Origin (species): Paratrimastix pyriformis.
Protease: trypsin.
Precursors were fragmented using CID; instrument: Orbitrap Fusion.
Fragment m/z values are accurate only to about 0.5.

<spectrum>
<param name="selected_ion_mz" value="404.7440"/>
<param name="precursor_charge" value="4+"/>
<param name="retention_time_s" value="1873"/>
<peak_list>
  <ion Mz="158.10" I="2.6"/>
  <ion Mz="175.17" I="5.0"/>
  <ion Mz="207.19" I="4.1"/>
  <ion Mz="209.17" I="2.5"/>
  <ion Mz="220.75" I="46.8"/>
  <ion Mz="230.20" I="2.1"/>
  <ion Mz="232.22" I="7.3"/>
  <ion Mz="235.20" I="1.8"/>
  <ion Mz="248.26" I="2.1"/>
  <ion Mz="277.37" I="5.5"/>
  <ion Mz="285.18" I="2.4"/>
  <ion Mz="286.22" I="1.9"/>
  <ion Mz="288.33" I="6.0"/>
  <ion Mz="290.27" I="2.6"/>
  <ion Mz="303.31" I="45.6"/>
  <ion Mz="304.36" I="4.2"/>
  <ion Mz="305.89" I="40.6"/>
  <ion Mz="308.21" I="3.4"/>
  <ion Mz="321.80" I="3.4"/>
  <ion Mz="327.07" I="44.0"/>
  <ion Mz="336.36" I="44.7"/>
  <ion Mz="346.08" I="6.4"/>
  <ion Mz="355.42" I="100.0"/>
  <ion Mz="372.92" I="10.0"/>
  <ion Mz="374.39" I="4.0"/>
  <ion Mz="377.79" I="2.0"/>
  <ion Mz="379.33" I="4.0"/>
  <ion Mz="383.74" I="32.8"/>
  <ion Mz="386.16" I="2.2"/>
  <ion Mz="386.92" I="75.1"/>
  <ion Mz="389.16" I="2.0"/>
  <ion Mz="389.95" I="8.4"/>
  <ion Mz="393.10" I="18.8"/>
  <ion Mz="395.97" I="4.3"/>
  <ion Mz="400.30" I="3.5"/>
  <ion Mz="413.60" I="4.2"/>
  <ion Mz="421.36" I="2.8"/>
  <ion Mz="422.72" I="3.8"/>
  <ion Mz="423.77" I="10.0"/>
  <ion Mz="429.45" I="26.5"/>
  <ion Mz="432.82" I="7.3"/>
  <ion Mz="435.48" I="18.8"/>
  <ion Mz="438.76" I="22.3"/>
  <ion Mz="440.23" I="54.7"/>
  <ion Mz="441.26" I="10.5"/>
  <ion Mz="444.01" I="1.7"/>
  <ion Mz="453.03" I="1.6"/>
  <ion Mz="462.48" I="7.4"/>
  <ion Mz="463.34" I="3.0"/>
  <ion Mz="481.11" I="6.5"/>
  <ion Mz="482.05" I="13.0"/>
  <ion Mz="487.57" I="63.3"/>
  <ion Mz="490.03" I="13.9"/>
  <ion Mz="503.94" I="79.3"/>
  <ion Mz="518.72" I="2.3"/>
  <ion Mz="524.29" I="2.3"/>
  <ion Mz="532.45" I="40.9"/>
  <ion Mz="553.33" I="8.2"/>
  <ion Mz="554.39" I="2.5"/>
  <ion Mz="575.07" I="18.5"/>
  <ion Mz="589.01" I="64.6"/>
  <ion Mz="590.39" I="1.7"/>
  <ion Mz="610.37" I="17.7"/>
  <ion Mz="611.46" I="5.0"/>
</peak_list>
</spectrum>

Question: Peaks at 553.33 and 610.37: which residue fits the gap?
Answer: The residue matching the gap of 57.04 is glycine (G), residue mass 57.02.

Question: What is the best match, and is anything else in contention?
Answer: (+229.16)-GAGK(+229.16)PHGLHAGR [confident, 99%]

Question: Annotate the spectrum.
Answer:
175.17,y1
232.22,y2
303.31,y3
440.23,y4
220.75,y4²⁺
553.33,y5
610.37,y6
305.89,y6²⁺
374.39,y7²⁺
386.92,b4²⁺
435.48,b5²⁺
503.94,b6²⁺
336.36,b6³⁺
532.45,b7²⁺
355.42,b7³⁺
589.01,b8²⁺
393.10,b8³⁺
438.76,b9³⁺
441.26,y4 iso1
554.39,y5 iso1
611.46,y6 iso1

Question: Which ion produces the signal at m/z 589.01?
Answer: m/z: 589.01 | Ion: b8²⁺ | Description: the first 8 residues (GAGKPHGL), charge 2+